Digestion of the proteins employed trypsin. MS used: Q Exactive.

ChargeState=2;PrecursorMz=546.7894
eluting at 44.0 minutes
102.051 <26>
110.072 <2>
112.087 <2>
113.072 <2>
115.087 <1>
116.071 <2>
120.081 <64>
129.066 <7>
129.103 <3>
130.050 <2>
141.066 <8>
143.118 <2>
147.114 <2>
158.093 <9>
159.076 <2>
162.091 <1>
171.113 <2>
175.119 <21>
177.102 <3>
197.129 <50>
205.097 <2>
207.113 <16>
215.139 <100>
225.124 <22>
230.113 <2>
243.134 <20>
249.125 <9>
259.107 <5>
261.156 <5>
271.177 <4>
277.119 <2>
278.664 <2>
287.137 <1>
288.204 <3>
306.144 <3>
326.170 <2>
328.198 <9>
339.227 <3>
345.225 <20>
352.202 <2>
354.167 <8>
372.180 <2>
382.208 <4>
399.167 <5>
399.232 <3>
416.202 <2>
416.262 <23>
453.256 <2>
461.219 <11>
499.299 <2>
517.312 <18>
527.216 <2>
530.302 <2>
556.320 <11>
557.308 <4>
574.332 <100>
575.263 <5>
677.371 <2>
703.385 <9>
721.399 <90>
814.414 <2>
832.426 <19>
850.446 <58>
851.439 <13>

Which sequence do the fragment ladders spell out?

From precursor m/z 546.7894 and charge 2+, the neutral mass comes to 1091.564 Da.

y series from the C-terminal end, starting value H2O + H+ (19.018):
y1 175.119: +156.101 = R
y2 288.204: +113.085 = L/I
y3 345.225: +57.021 = G
y4 416.262: +71.037 = A
y5 517.312: +101.050 = T
y6 574.332: +57.020 = G
y7 721.399: +147.067 = F
y8 850.446: +129.047 = E
From the final y ion to the whole peptide (MH+): 242.13 = a gap consistent with E + L/I, or K + N

In the b series, reading runs from the N-terminus and begins at a proton (1.007):
b2 243.134: +242.127 = a gap consistent with E + L/I, or K + N
b3 372.180: +129.046 = E

What the steps support is <242.127>EFGTAGLR; they leave the rest open. L is written for L/I.

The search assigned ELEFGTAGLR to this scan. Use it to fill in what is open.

Gap 242.127 -> EL (242.127)
Total: 1091.561 Da calculated, 1091.564 Da from the precursor.

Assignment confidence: near certain
Assigned peaks: 112.087 is immonium R-17 | 120.081 is immonium F | 129.066 is int. AG | 141.066 is int. GT-18 | 143.118 is int. GL-28 | 158.093 is y_1-17 | 159.076 is int. GT | 171.113 is int. GL | 175.119 is y_1 | 177.102 is int. FG-28 | 205.097 is int. FG | 215.139 is a_2 | 225.124 is b_2-18 | 230.113 is int. GTA | 243.134 is b_2 | 249.125 is int. EF-28 | 259.107 is int. EF-18 | 271.177 is y_2-17 | 277.119 is int. EF | 278.664 is y_6-18^2 | 287.137 is int. GTAG | 288.204 is y_2 | 306.144 is int. FGT | 328.198 is y_3-17 | 345.225 is y_3 | 352.202 is y_7-18^2 | 354.167 is b_3-18 | 372.180 is b_3 | 399.232 is y_4-17 | 416.262 is y_4 | 499.299 is y_5-18 | 517.312 is y_5 | 556.320 is y_6-18 | 557.308 is y_6-17 | 574.332 is y_6 | 703.385 is y_7-18 | 721.399 is y_7 | 832.426 is y_8-18 | 850.446 is y_8